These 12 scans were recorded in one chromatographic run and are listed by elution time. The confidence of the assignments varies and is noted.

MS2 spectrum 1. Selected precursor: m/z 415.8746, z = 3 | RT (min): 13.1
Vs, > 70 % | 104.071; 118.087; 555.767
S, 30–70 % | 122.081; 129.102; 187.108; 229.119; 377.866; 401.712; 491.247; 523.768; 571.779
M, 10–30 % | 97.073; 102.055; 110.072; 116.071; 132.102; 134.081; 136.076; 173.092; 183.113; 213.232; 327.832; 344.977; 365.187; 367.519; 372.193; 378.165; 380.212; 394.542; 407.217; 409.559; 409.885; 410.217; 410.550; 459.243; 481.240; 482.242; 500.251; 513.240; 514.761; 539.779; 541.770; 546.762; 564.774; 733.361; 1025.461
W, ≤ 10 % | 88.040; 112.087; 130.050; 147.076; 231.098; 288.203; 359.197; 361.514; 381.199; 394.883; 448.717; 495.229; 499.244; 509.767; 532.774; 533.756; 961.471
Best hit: no confident match

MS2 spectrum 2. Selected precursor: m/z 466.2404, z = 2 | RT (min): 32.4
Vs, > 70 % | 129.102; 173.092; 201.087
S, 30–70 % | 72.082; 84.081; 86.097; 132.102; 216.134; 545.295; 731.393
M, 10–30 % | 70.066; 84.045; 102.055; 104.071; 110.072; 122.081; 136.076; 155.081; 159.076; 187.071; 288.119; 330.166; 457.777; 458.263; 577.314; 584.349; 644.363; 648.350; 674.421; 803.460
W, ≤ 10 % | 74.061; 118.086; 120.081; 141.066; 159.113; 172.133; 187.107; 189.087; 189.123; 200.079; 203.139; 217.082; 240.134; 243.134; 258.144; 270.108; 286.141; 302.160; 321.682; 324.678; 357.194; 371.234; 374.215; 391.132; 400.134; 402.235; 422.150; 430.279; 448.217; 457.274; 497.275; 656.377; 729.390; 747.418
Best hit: AESVSKPDV [95%]
Mods: none; Elemental formula: C39H66N10O16; Calculated mass: 930.4658 Da; Stretches of unproven order: A1-E2, P7-D8
Identified fragments: imm. P at 70.066 | imm. V at 72.082 | imm. E-18 at 84.045 | imm. K-17 at 84.081 | imm. E at 102.055 | y1 at 118.086 | a2 at 173.092 | b2 at 201.087 | b3-18 at 270.108 | b3 at 288.119 | y3 at 330.166 | y7-18^2+ at 357.194 | internal SVSK at 402.235 | y4 at 458.263 | y5 at 545.295 | y6 at 644.363 | y7 at 731.393

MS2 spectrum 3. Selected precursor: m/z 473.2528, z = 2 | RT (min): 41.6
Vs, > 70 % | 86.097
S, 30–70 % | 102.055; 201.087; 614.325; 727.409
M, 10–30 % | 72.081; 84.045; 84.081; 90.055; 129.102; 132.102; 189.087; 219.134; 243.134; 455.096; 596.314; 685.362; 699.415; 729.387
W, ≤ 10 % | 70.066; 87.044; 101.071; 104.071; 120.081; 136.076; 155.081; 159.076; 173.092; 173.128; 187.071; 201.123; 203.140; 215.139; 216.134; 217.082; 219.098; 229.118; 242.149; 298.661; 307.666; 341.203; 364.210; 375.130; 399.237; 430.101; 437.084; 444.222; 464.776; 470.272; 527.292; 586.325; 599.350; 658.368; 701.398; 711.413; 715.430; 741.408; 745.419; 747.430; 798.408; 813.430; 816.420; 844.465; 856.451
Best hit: REIAGSLEA [95%]
Mods: none; Elemental formula: C39H68N12O15; Calculated mass: 944.4927 Da; Stretches of unproven order: R1-I3
Identified fragments: imm. E-18 at 84.045 | imm. L/I at 86.097 | y1 at 90.055 | imm. E at 102.055 | internal SL-28 at 173.128 | y2-18 at 201.087 | internal SL at 201.123 | internal EI-28 at 215.139 | y2 at 219.098 | internal IAG at 242.149 | internal EI at 243.134 | b6-18^2+ at 298.661 | b6^2+ at 307.666 | b7^2+ at 364.210 | b3 at 399.237 | b4 at 470.272 | b5 at 527.292 | b6-18 at 596.314 | b6 at 614.325 | a7 at 699.415 | b7 at 727.409 | b8 at 856.451

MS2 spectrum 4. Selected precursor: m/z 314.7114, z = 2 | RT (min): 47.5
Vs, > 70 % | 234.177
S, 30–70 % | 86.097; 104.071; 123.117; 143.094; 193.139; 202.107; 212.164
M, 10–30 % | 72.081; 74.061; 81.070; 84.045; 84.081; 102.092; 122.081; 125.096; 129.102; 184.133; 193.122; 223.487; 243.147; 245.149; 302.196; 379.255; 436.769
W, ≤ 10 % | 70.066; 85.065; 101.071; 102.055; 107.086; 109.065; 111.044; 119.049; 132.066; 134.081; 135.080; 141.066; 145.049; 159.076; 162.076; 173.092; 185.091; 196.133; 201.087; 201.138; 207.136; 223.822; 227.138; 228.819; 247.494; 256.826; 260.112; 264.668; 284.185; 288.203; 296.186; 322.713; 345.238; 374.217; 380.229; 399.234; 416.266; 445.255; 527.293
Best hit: unidentified

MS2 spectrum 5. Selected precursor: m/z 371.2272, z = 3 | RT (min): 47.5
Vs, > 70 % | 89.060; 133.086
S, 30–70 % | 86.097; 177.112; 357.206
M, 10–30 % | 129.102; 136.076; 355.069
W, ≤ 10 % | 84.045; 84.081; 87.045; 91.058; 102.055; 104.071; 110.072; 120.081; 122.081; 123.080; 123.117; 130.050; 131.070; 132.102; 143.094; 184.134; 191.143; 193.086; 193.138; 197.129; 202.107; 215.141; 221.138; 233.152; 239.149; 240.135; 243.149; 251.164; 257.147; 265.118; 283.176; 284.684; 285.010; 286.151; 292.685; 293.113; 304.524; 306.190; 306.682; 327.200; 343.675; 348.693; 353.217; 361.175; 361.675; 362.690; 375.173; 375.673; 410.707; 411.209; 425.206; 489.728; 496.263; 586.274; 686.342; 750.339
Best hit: not identified

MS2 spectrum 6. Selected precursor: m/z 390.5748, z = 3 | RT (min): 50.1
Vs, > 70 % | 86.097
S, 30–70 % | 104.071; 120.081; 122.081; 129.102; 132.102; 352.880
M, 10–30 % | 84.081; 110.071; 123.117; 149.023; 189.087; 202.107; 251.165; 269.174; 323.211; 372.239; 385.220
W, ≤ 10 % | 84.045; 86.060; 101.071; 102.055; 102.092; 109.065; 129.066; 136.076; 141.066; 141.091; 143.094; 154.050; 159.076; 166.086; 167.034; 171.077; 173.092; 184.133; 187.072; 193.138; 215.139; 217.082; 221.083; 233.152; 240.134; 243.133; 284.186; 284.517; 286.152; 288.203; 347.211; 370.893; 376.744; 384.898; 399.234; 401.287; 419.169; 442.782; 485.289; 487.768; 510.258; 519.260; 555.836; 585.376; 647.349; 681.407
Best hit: unassigned

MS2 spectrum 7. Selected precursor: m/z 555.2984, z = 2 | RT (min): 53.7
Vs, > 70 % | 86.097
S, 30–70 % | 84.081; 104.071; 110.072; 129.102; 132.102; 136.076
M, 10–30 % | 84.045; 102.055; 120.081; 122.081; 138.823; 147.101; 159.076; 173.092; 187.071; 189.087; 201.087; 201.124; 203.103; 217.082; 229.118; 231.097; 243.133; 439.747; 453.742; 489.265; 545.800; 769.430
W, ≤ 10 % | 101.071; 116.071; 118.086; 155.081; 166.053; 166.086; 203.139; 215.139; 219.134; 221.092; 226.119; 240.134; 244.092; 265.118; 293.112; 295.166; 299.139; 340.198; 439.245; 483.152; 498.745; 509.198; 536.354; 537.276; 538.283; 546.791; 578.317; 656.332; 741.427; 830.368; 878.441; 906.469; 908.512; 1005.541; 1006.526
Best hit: not identified

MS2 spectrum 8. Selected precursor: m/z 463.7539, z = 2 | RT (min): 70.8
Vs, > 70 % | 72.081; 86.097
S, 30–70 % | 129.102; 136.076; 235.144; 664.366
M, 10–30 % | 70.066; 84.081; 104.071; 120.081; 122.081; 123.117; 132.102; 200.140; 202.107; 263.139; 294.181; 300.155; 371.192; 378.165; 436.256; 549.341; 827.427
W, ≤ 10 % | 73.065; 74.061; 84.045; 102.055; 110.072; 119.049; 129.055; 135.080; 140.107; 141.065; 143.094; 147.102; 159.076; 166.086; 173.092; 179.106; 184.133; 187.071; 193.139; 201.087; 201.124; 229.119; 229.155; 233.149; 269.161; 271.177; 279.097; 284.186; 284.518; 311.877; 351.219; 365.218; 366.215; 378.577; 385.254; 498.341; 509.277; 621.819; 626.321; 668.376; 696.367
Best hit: VYDIAAKF [99%]
Mods: none; Elemental formula: C45H67N9O12; Calculated mass: 925.4909 Da; Stretches of unproven order: none
Identified fragments: imm. V at 72.081 | imm. K-17 at 84.081 | imm. L/I at 86.097 | imm. F at 120.081 | imm. Y at 136.076 | y1 at 166.086 | internal AK at 200.140 | internal DI-28 at 201.124 | internal DI at 229.119 | a2 at 235.144 | b2 at 263.139 | internal AAK at 271.177 | internal YD at 279.097 | y2 at 294.181 | internal DIA at 300.155 | y3 at 365.218 | internal DIAA at 371.192 | b3 at 378.165 | y4 at 436.256 | y5 at 549.341 | y6 at 664.366 | y7 at 827.427

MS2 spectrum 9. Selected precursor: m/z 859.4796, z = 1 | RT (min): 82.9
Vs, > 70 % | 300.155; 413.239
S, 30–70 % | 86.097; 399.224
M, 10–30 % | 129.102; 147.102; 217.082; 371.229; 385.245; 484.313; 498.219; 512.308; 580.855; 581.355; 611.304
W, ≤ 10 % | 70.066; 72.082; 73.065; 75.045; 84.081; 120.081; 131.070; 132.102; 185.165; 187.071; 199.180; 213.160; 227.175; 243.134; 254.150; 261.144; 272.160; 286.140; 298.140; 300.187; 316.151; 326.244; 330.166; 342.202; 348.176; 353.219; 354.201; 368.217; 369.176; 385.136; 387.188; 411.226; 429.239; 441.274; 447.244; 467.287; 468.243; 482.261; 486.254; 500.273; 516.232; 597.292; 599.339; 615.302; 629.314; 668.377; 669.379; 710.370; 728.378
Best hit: ADIIVSEL [95%]
Mods: none; Elemental formula: C38H66N8O14; Calculated mass: 858.4698 Da; Stretches of unproven order: A1-D2
Identified fragments: imm. V at 72.082 | imm. L/I at 86.097 | y1 at 132.102 | internal IV-28 at 185.165 | b2 at 187.071 | internal II-28 at 199.180 | internal IV at 213.160 | internal SE at 217.082 | internal II at 227.175 | y2-18 at 243.134 | y2 at 261.144 | a3 at 272.160 | internal VSE-18 at 298.140 | b3 at 300.155 | internal VSE at 316.151 | internal IIV at 326.244 | y3-18 at 330.166 | internal DII at 342.202 | y3 at 348.176 | a4 at 385.245 | b4 at 413.239 | y4-18 at 429.239 | internal DIIV at 441.274 | y4 at 447.244 | a5 at 484.313 | b5 at 512.308 | b6 at 599.339 | b7-18 at 710.370 | b7 at 728.378

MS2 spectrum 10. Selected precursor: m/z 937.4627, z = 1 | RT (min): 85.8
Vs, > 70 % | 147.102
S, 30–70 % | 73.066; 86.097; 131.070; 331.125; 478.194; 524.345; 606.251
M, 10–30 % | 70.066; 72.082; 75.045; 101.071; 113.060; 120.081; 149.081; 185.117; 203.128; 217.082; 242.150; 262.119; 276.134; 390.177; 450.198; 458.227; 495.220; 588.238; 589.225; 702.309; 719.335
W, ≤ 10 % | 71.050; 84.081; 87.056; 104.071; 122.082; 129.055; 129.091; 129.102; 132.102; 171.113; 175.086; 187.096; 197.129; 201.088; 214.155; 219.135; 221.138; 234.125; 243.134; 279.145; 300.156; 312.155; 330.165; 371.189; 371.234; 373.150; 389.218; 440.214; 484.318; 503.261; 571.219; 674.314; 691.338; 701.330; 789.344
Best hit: SENFQISL [95%]
Mods: none; Elemental formula: C41H64N10O15; Calculated mass: 936.4553 Da; Stretches of unproven order: S1-E2
Identified fragments: imm. L/I at 86.097 | imm. N at 87.056 | imm. Q at 101.071 | imm. F at 120.081 | y1 at 132.102 | b2 at 217.082 | y2 at 219.135 | b3 at 331.125 | internal FQI at 389.218 | internal NFQ at 390.177 | a4 at 450.198 | b4 at 478.194 | internal NFQI at 503.261 | b5-18 at 588.238 | b5-17 at 589.225 | b5 at 606.251 | a6 at 691.338 | b6-18 at 701.330 | b6-17 at 702.309 | b6 at 719.335 | b7-17 at 789.344

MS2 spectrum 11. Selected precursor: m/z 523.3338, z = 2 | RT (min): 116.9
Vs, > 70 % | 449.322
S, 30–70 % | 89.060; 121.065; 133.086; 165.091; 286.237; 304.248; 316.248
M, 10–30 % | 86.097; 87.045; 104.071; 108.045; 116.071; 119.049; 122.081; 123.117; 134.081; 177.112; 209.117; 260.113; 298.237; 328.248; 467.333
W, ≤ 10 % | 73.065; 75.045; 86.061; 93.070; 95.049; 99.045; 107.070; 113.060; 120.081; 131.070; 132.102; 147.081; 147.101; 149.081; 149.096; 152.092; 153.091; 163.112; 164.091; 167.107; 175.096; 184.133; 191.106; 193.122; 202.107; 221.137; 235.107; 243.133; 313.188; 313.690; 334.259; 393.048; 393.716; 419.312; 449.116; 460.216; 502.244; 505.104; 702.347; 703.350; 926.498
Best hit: no peptide assigned

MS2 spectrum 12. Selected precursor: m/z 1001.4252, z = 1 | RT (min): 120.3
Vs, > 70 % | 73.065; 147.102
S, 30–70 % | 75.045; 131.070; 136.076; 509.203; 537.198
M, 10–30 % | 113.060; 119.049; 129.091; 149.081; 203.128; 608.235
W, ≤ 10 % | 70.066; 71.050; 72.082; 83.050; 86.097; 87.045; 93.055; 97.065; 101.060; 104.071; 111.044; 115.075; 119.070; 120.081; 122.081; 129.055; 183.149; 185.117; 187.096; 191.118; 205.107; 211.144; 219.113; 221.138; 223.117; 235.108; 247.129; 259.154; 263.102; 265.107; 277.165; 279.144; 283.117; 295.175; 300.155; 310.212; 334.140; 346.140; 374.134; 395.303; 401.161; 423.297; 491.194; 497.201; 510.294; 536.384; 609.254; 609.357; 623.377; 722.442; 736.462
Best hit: (pyro)-QDFYAFDL [80%]; anything else [20%]
Identified fragments: imm. L/I at 86.097 | imm. F at 120.081 | imm. Y at 136.076 | y2 at 247.129 | internal AFD at 334.140 | a3 at 346.140 | b3 at 374.134 | internal DFYA at 497.201 | a4 at 509.203 | b4 at 537.198 | b5 at 608.235

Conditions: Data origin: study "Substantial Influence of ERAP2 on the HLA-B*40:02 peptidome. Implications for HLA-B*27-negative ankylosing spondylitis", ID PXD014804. Organism of origin: Homo sapiens. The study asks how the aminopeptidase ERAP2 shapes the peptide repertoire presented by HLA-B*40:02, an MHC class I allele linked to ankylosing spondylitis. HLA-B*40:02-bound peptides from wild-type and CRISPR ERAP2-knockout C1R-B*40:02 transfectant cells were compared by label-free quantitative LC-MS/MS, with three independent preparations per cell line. Sample details: strain: HMy2.C1R transfected with HLA-B*40:02; material: B lymphoblastoid cells; extract: HLA class I-bound peptides (W6/32 immunoaffinity, acid elution). No enzymatic digestion preceded the measurement of these peptides. These are HCD spectra acquired on Q Exactive.